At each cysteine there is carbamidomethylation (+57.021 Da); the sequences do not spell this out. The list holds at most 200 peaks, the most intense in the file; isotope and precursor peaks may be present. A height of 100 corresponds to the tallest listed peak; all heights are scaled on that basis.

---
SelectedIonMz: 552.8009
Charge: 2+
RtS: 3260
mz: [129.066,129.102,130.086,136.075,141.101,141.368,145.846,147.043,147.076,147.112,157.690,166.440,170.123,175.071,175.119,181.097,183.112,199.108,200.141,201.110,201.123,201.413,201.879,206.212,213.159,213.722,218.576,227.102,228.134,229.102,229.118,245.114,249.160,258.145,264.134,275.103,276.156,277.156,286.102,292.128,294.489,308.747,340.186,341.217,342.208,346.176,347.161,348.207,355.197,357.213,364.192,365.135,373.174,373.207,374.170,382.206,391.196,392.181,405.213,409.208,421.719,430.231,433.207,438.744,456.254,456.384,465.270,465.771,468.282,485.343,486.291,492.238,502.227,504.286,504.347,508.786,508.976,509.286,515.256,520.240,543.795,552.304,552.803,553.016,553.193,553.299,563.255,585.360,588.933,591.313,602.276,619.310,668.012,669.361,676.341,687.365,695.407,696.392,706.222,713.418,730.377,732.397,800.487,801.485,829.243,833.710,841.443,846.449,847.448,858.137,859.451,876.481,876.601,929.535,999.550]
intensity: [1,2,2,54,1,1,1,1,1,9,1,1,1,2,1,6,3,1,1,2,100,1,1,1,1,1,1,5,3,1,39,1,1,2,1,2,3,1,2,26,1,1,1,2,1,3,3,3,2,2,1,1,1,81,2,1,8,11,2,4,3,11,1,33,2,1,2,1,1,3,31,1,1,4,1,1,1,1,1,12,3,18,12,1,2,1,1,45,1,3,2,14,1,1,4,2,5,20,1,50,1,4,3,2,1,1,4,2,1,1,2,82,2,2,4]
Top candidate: DLYQVLPEK
Certainty: 0.99
Formula: C51H81N11O16; Share of listed intensity explained: 85%; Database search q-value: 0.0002; Protein: Pre-mRNA-splicing factor sap145 (sap145, Q9UUI3); Position in protein: 496-504; Order not fixed by the main ion series: D1-L2
Peak identities: 201.123: a2; 876.481: y7; 373.207: y3; 136.075: imm Y; 713.418: y6; 585.360: y5; 229.118: b2; 438.744: y7++; 486.291: y4; 292.128: internal YQ; 696.392: y6-NH3; 619.310: b5; 552.803: prec++; 520.240: b4; 430.231: y7-NH3++; 392.181: b3; 147.112: y1; 391.196: internal YQV; 227.102: internal PE; 695.407: y6-H2O; 732.397: b6; 348.207: y6-H2O++; 228.134: internal QV; 276.156: y2; 543.795: prec-H2O++; 591.313: a5; 341.217: internal QVL; 859.451: y7-NH3; 355.197: y3-H2O; 357.213: y6++; 130.086: y1-NH3; 374.170: b3-H2O; 258.145: y2-H2O; 129.102: y1-H2O; 405.213: internal LYQ; 602.276: b5-NH3; 249.160: internal LY-CO; 340.186: internal LPE; 264.134: internal YQ-CO; 277.156: internal LY; 502.227: b4-H2O; 468.282: y4-H2O; 199.108: internal PE-CO; 213.159: internal VL; 200.141: internal QV-CO

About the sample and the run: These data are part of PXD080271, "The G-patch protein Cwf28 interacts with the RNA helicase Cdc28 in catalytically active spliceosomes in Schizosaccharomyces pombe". Organism of origin: Schizosaccharomyces pombe. Proteolytic enzyme: trypsin. Spectra were acquired by HCD fragmentation; the instrument was LTQ Orbitrap Elite.